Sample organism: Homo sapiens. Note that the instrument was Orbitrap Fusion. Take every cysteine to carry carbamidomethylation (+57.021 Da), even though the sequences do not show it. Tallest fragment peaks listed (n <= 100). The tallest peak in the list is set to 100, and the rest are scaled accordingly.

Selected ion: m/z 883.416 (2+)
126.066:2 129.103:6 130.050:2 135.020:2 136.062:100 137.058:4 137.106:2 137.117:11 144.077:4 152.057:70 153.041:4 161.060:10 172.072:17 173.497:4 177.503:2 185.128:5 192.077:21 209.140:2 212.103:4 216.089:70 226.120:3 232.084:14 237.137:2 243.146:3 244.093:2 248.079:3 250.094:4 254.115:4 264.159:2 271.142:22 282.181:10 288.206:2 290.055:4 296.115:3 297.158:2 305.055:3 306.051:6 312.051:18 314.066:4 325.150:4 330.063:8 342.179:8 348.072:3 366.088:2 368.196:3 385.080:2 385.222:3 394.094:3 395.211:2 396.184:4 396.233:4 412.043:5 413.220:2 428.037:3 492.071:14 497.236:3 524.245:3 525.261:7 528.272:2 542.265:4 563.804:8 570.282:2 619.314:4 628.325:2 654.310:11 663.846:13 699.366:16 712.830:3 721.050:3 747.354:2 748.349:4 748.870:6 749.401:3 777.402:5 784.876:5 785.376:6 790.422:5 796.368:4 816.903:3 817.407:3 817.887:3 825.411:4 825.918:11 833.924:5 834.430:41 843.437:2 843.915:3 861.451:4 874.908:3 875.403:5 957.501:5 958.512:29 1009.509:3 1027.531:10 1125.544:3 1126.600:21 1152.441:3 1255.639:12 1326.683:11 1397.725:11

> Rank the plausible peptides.
NGVAAEVS[Phospho]PAK[Label:13C(6)15N(2)]EENPR[Label:13C(6)15N(4)] - confident, 99%

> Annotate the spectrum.
185.13 y1; 282.18 y2; 396.23 y3; 525.26 y4; 654.31 y5; 790.42 y6; 861.45 y7; 958.51 y8; 712.83 y12++; 748.35 y13++; 172.07 b2; 271.14 b3; 342.18 b4; 413.22 b5; 542.27 b6; 843.44 y7-H2O; 1027.53 y9-H3PO4; 1126.60 y10-H3PO4; 563.80 y10-H3PO4++; 1255.64 y11-H3PO4; 628.33 y11-H3PO4++; 1326.68 y12-H3PO4; 663.85 y12-H3PO4++; 1397.73 y13-H3PO4; 699.37 y13-H3PO4++; 777.40 y15-H3PO4++; 817.41 y15-H2O++; 817.89 y15-NH3++; 254.12 b3-NH3; 325.15 b4-NH3; 395.21 b5-H2O; 396.18 b5-NH3; 524.25 b6-H2O; 144.08 a2; 243.15 a3; 385.22 a5; 834.43 p-H3PO4++; 874.91 p-NH3++; 875.40 p-NH3++ iso1

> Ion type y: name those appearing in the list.
y1, y2, y3, y4, y5, y6, y7, y8, y12 and y13.

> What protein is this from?
HIRA-interacting protein 3 (HIRIP3, Q9BW71), residues 118 to 133.

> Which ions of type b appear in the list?
b2, b3, b4, b5 and b6.